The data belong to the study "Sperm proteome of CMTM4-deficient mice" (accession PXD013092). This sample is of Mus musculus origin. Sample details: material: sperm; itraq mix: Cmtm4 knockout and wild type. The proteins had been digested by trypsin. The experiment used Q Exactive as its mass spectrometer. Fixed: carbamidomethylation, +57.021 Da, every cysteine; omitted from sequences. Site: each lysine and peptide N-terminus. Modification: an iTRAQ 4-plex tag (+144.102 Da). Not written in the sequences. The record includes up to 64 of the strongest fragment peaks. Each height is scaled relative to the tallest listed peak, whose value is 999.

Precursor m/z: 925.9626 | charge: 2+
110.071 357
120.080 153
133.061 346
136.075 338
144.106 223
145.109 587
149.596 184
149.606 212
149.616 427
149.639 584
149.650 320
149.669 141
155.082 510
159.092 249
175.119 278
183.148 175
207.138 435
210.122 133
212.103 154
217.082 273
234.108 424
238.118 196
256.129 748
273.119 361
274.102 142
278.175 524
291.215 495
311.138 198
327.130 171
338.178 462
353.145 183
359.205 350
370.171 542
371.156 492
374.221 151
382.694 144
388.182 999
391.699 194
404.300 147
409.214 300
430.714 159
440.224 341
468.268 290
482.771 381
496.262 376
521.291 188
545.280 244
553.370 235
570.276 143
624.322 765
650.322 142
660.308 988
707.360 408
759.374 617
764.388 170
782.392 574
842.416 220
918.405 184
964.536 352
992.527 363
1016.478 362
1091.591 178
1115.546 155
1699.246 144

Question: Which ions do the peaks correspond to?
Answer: 133.061 [y1 +N], 234.108 [y2 +T], 388.182 [y4 +PG], 359.205 [b2 +VD], 496.262 [b3 +H], 624.322 [b4 +Q], 782.392 [b6 +TG], 992.527 [b8 +PI], 1091.591 [b9 +V], 217.082 [y2-NH3], 273.119 [y3-H2O], 274.102 [y3-NH3], 370.171 [y4-H2O], 371.156 [y4-NH3], 707.360 [b5-H2O], 764.388 [b6-H2O], 468.268 [a3], 964.536 [a8], 238.118 [TGP-H2O internal], 256.129 [TGP internal], 110.071 [imm. H], 159.092 [imm. W], 145.109 [tag ion]

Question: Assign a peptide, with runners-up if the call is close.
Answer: VDHQTGPIVWGEPGTN - confident

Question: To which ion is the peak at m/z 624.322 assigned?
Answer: At m/z 624.322 the ion is b4, which denotes the first 4 residues (VDHQ), charge 1+.

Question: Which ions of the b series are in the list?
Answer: b2, b3, b4, b6, b8 and b9.

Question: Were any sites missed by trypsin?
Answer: Missed sites: 0.

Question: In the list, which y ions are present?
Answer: y1, y2 and y4.